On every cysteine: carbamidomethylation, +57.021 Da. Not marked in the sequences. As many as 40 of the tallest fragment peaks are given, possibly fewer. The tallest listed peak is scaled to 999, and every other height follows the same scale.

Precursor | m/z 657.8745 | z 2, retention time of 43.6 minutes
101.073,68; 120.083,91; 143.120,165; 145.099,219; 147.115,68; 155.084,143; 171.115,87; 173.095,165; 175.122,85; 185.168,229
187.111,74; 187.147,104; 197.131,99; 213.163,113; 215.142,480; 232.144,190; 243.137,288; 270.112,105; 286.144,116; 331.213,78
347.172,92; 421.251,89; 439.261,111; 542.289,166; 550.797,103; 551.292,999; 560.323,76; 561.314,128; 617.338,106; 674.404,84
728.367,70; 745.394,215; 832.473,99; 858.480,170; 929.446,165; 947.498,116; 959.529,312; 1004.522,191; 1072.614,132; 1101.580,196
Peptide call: EIITLQENAGVK (very likely)
Mods: none
Molecular formula: C57H99N15O20
Calculated mass: 1313.7191 Da
Precursor mass error: +11.7 ppm
Share of listed intensity explained: 31%
Source protein: Glycine--tRNA ligase beta subunit (glyS, A0A1D2LCX4)
Protein's organism: Brochothrix thermosphacta
Observed mass: 1313.734 Da
Fragment ions: Q immonium 101.073 | y1 147.115 | a2 215.142 | b2 243.137 | b4-H2O 439.261 | y6 617.338 | y7-NH3 728.367 | y7 745.394 | y8 858.480 | y9 959.529 | y10 1072.614

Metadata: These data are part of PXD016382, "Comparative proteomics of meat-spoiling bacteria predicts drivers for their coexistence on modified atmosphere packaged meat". Experimental condition: material: bacterial cells; medium: meat simulation medium; time: exponential growth phase. Protease used: trypsin. Peptides were fragmented with HCD and the spectra were recorded on Q Exactive HF-X.